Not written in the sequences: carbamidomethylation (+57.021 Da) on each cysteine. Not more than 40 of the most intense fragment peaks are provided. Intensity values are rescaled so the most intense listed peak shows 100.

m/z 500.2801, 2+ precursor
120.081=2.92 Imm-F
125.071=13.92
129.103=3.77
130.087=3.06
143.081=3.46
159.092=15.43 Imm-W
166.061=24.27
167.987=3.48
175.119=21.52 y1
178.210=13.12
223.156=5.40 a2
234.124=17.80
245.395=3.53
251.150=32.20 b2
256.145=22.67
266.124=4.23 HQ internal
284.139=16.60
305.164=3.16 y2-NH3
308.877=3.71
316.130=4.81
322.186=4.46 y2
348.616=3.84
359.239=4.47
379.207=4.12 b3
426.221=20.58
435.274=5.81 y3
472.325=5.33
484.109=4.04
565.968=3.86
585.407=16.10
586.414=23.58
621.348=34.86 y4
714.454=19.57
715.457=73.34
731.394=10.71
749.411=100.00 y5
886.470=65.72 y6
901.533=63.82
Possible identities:
1. IHQWIFR (high)
Calculated mass: 998.5450 Da
Mass error: +0.6 ppm
Matched intensity: 44%
Bonds covered: 6 of 6
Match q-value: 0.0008
Source protein: non-specific serine/threonine protein kinase (LOC113492874, A0A7E5VDN2)
Position in protein: 264-270

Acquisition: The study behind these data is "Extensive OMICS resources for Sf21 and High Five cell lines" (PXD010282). The study covers Spodoptera frugiperda and Trichoplusia ni. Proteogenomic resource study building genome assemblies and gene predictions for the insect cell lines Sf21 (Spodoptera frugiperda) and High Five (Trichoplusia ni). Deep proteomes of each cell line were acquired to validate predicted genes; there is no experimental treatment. Experimental condition: strain: High Five; material: cells; extract: tryptic peptides, high pH reversed-phase prefractionated; method: MaxQuant Andromeda peak list, HCD FTMS. The enzyme used for digestion was trypsin. These are deconvoluted peaks, so an ion of higher charge, the precursor included, can appear at its 1+ m/z.